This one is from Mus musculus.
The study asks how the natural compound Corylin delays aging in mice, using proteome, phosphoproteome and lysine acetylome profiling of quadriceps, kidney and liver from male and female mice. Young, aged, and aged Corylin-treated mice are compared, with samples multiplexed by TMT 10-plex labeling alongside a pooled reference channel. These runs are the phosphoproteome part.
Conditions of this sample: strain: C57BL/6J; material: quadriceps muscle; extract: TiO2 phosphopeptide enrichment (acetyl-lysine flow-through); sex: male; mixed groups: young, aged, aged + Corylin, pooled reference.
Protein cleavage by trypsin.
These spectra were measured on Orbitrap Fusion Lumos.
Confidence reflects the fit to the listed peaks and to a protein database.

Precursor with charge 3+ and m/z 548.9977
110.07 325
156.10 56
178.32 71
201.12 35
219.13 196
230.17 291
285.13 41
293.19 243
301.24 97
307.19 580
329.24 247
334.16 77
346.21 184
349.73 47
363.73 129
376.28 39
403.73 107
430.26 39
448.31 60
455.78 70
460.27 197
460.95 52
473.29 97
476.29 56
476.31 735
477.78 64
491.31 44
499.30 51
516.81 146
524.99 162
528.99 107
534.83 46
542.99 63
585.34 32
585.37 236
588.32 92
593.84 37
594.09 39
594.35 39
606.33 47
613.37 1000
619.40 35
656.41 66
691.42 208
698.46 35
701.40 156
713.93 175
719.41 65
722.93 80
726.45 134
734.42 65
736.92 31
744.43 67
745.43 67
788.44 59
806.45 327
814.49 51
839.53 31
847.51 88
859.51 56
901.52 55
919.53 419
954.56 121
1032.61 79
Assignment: [TMT6plex]-VFHILDK[Lactyl]DK[TMT6plex]
Posterior probability: 0.75
Alternative assignments: something else - 0.25
Fragment ions: 110.07 imm H | 230.17 intact tag | 285.13 int FH | 301.24 a1 | 307.19 b3(2+) | 329.24 b1 | 346.21 y3(2+) | 363.73 b4(2+) | 376.28 y1 | 403.73 y4(2+) | 448.31 a2 | 460.27 y5(2+) | 473.29 y2-H2O | 476.31 b2 | 477.78 b6(2+) | 491.31 y2 | 516.81 y6(2+) | 542.99 parent-H2O(3+) | 585.34 y7(2+) | 585.37 a3 | 613.37 b3 | 691.42 y3 | 698.46 a4 | 726.45 b4 | 788.44 y4-H2O | 806.45 y4 | 839.53 b5 | 901.52 y5-H2O | 919.53 y5 | 954.56 b6 | 1032.61 y6